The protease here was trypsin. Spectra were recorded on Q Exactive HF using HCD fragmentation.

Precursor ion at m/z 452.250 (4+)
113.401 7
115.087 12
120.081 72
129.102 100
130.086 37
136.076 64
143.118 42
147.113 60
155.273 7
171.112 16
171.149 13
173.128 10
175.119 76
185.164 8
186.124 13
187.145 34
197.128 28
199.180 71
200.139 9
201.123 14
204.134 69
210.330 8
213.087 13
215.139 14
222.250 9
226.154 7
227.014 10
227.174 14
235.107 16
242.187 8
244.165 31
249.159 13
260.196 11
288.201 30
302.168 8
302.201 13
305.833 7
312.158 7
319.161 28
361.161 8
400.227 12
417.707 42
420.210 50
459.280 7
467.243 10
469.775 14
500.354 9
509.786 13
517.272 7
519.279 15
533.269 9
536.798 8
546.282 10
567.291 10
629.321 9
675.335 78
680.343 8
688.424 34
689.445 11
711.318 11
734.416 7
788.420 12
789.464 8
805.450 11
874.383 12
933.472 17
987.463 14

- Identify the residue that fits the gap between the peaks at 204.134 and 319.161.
  The separation is 115.027, consistent with aspartate (D) at residue mass 115.027.

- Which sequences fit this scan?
  IKQDHPDVIIGAVTDGK
Confidence: 99%
Also possible: none found

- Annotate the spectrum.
  y1	147.113
y2	204.134
y3	319.161
y4	420.210
y5	519.279
b2	242.187
b7++	417.707
b8	933.472
b8++	467.243
y1-H2O	129.102
y1-NH3	130.086
y2-H2O	186.124
y7-H2O	629.321
internal PDV	312.158

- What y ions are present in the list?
  y1, y2, y3, y4 and y5.